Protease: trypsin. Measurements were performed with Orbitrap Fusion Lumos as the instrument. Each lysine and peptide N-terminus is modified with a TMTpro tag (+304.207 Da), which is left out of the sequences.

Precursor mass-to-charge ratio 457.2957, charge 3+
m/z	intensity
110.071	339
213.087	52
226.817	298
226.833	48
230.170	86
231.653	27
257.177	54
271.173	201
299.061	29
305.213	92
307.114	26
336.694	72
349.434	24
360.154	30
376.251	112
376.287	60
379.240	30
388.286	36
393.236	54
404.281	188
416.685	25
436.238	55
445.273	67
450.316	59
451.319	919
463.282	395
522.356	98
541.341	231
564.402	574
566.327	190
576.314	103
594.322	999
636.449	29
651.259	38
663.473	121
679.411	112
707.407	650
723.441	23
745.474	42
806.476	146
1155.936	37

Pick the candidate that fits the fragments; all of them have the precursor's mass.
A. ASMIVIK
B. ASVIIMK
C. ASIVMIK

A, which is ASMIVIK. How many b and y ions does each candidate match? 8 for A, 3 for B and 5 for C.

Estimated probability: 98%
Peak annotations:
mz,ion
305.213,cleaved tag
376.251,b1
445.273,b2-H2O
451.319,y1
463.282,b2
564.402,y2
566.327,a3
576.314,b3-H2O
594.322,b3
663.473,y3
679.411,a4
707.407,b4
806.476,b5